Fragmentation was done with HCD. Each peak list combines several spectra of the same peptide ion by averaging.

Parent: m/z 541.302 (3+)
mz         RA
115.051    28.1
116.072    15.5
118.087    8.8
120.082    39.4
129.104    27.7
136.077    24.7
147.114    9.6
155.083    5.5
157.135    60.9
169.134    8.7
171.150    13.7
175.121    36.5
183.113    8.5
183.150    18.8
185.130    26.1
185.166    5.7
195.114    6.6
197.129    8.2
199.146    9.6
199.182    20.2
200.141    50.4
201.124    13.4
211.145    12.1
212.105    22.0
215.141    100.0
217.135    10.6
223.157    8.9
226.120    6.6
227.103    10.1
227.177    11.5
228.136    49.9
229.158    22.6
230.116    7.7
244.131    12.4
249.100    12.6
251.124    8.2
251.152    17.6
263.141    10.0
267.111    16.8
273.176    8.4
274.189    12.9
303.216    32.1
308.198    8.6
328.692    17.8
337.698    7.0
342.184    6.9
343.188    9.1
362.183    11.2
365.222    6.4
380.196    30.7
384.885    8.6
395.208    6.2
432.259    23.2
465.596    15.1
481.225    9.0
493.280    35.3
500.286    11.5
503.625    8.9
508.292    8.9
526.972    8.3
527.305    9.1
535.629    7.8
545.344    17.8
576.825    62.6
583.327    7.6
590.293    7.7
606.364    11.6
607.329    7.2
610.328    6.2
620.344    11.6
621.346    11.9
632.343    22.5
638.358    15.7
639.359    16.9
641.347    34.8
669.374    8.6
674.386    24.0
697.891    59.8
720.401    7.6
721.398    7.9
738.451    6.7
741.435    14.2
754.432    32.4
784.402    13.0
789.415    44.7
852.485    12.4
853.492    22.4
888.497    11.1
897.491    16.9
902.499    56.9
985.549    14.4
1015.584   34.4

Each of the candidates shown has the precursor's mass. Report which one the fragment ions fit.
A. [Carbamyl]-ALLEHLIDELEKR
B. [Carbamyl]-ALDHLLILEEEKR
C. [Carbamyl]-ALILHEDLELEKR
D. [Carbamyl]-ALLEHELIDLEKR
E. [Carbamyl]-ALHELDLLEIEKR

It's A: [Carbamyl]-ALLEHLIDELEKR.

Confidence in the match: 99%
Matched peaks:
* 115.051 = b1
* 175.121 = y1
* 200.141 = a2
* 228.136 = b2
* 273.176 = y4^2+
* 303.216 = y2
* 328.692 = y5-H2O^2+
* 337.698 = y5^2+
* 362.183 = internal-LEH-H2O
* 380.196 = internal-LEH
* 395.208 = y6^2+
* 432.259 = y3
* 465.596 = y11^3+
* 493.280 = internal-LLEH
* 508.292 = y8^2+
* 535.629 = precursor-NH3^3+
* 545.344 = y4
* 576.825 = y9^2+
* 607.329 = b5
* 632.343 = y10-H2O^2+
* 641.347 = y10^2+
* 674.386 = y5
* 697.891 = y11^2+
* 720.401 = b6
* 754.432 = y12^2+
* 789.415 = y6
* 902.499 = y7
* 1015.584 = y8